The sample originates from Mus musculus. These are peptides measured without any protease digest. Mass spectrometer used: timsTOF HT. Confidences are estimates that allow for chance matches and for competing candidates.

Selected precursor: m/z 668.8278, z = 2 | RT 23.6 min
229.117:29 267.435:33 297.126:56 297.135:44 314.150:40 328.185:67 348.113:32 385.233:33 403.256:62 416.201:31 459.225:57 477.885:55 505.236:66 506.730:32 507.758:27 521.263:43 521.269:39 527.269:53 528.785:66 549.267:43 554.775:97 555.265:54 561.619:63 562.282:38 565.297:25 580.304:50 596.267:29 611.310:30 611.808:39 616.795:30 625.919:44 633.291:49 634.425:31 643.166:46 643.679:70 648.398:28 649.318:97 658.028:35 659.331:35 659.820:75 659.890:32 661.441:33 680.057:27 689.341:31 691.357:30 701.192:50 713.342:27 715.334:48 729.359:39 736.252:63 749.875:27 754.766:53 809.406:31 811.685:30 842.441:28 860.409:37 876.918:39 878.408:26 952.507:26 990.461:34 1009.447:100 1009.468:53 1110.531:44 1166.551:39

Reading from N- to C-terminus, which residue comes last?
Methionine, written M.

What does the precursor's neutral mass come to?
Subtract 1.00728 from the m/z and multiply the result by 2: 1335.641 Da.

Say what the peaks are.
y2+ +FM 297.126
y4+ +HK 562.282
y5+ +S 649.318
y7+ +TQ 878.408
y8+ +M 1009.468
y8++ 505.236
y9++ +V 554.775
y10++ +I 611.310
b2+ +DI 229.117
b3+ +V 328.185
b4+ +M 459.225
y7-H2O+ 860.409
precursor-H2O++ 659.820
y10++ isotope 611.808

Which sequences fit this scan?
  DIVMTQSHKFM: 99%

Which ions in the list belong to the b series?
b2, b3 and b4.

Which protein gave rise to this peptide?
Immunoglobulin kappa chain variable 6-17 (Igkv6-17, P01633), residues 42 to 52; number of other genes with the same peptide: 2.

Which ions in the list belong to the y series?
y2, y4, y5, y7, y8, y9 and y10.

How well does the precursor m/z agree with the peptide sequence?
The m/z should be 668.8230 in theory, so the error is +7.1 ppm.